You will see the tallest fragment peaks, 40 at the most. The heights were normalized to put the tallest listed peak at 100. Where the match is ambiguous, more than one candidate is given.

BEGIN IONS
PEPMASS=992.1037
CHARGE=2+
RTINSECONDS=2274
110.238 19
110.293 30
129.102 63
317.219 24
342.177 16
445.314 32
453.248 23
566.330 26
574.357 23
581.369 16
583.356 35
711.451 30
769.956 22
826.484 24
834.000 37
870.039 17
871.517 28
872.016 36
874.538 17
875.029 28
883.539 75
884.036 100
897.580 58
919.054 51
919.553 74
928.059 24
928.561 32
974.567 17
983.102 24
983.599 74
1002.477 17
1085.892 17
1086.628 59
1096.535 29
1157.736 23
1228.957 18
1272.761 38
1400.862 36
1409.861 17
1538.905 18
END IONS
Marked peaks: 317.22 y3 | 445.31 y4 | 574.36 y5 | 897.58 y8 | 1157.74 y10 | 1272.76 y11 | 1400.86 y12 | 871.52 y15 2+ | 928.06 y16 2+ | 583.36 b5 | 711.45 b6 | 826.48 b7 | 1086.63 b9 | 1409.86 b12 | 1538.91 b13 | 769.96 b13 2+ | 834.00 b14 2+ | 883.54 b15 2+ | 919.05 b16 2+ | 129.10 y1-H2O | 919.55 y16-NH3 2+ | 453.25 b4-NH3 | 566.33 b5-NH3 | 874.54 b15-H2O 2+ | 875.03 b15-NH3 2+ | 983.10 parent-H2O 2+ | 983.60 parent-NH3 2+ | 342.18 int(INN) | 581.37 int(PLLEK) | 872.02 y15 2+ isotope | 884.04 b15 2+ isotope | 928.56 y16 2+ isotope
Proposed sequence: KINNLKDFLPLLEKVAK
Estimated confidence: 99%
Modifications: none; Elemental formula: C93H159N23O24; Backbone bonds with an ion: 11 of 16; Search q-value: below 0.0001; Protein: Chaperonin GroEL (groEL, B2UKV8); Protein's organism: Akkermansia muciniphila; Measured neutral mass: 1982.193 Da; Order taken from the database: N3-L5, F8-L9, P10-L12

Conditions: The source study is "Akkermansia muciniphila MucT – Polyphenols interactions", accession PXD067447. The sample derives from Akkermansia muciniphila ATCC BAA-835. Conditions of this sample: strain: MucT (ATCC BAA-835); material: cells; medium: basal medium; treatment: vehicle control; time: 21 h. The peptides come from proteins digested with trypsin. Precursors were fragmented using HCD; instrument: Orbitrap Exploris 480.